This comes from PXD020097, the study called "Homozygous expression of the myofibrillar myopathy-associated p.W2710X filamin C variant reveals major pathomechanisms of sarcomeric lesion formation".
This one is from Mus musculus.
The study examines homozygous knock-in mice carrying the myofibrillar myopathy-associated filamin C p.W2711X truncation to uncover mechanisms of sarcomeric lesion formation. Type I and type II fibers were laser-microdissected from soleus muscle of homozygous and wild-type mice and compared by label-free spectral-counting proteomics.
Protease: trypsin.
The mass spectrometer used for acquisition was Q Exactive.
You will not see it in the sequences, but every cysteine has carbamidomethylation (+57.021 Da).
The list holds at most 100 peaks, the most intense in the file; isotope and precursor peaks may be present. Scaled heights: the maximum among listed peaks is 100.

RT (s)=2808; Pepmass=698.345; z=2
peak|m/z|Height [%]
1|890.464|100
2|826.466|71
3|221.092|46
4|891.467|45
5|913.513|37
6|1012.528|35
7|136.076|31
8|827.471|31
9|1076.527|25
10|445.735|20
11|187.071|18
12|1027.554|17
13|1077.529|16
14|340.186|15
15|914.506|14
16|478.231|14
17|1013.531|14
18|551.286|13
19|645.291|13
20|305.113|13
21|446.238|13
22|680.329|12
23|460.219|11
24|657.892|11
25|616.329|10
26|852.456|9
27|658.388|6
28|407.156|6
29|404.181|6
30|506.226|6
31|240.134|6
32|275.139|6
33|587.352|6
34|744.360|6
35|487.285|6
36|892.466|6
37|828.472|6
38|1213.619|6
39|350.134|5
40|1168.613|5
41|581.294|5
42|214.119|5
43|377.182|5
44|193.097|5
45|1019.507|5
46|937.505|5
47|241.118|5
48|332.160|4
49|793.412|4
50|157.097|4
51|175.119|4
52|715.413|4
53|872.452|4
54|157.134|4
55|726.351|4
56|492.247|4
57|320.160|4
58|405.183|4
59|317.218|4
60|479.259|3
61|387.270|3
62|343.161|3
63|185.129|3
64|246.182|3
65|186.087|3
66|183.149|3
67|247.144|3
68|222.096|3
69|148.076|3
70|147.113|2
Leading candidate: YGVGEPLESM(ox)AVK
Match confidence: confident
Close rivals: none
Mods: oxidation on M10
Chemical formula: C61H98N14O21S
Monoisotopic mass: 1394.6752 Da
Bonds covered: 10 of 12
Organism: Mus musculus
Observed mass: 1394.675 Da
Residues whose order the peaks leave open: Y1-G2, S9-M10
Ions assigned: 136.076 imm(Y), 147.113 y1+, 157.097 int. GV, 187.071 int. GE, 193.097 a2+, 214.119 int. GVG, 221.092 b2+, 222.096 b2+ M+1, 246.182 y2+, 317.218 y3+, 320.160 b3+, 340.186 int. EPL, 343.161 int. GVGE, 377.182 b4+, 405.183 int. SM(ox)AV, 445.735 y8++, 446.238 y8++ M+1, 478.231 a5+, 487.285 y5-CH4SO+, 506.226 b5+, 551.286 y5+, 616.329 y6-CH4SO+, 645.291 int. PLESM(ox)A, 680.329 y6+, 793.412 y7+, 826.466 y8-CH4SO+, 827.471 y8-CH4SO+ M+1, 828.472 y8-CH4SO+ M+2, 872.452 y8-H2O+, 890.464 y8+, 891.467 y8+ M+1, 892.466 y8+ M+2, 1012.528 y10-CH4SO+, 1013.531 y10-CH4SO+ M+1, 1019.507 y9+, 1076.527 y10+, 1077.529 y10+ M+1